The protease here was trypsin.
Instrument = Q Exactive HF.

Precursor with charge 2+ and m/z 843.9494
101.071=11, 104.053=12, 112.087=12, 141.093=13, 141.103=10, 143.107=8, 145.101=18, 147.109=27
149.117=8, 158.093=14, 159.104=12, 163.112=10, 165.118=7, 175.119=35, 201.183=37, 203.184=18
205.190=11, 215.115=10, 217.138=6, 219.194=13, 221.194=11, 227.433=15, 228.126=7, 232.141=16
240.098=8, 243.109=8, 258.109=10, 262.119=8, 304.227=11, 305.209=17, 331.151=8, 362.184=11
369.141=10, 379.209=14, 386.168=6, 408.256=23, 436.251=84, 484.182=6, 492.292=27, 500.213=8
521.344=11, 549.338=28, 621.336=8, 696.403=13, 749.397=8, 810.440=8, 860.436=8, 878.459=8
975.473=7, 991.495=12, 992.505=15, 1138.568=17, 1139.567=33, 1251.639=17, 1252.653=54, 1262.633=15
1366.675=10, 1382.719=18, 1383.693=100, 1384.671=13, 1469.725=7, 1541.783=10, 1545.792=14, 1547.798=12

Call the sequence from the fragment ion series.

Precursor m/z = 843.9494, charge = 2+, neutral mass = 1685.884 Da.

From a start of water plus a proton (19.018), the y ions read from the C-terminal end:
y1 175.119: +156.101 = R
y2 232.141: +57.022 = G
y3 379.209: +147.068 = F
y4 492.292: +113.083 = L/I
y5 621.336: +129.044 = E
y6 749.397: +128.061 = Q
y8 991.495: +242.098 = a gap, perhaps N + Q
y9 1138.568: +147.073 = F
y10 1251.639: +113.071 = L/I
Subtracting the last y ion from MH+: 435.25 = M with the terminal +304.21

b series read N-terminus first; origin at a proton (1.007):
b1 436.251: +435.244 = M with the terminal +304.21
b2 549.338: +113.087 = L/I
b3 696.403: +147.065 = F
b4 810.440: +114.037 = N

From b 810.440, y 749.397 and the neutral mass: 128.06 = Q

Spectrum assigned to [iTRAQ8plex]-MLFNQQELFGR (calc. 1685.887 Da). The steps do not tell L from I, so the letters chosen there are not shown by the ladders.

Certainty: 0.99
Identified fragments:
- 101.071: immonium Q
- 104.053: immonium M
- 112.087: immonium R-NH3
- 158.093: y1-NH3
- 175.119: y1
- 215.115: y2-NH3
- 232.141: y2
- 362.184: y3-NH3
- 379.209: y3
- 386.168: internal-QQE
- 408.256: a1
- 436.251: b1
- 492.292: y4
- 500.213: internal-NQQE
- 521.344: a2
- 549.338: b2
- 621.336: y5
- 696.403: b3
- 749.397: y6
- 810.440: b4
- 860.436: y7-NH3
- 991.495: y8
- 992.505: y8+i
- 1138.568: y9
- 1251.639: y10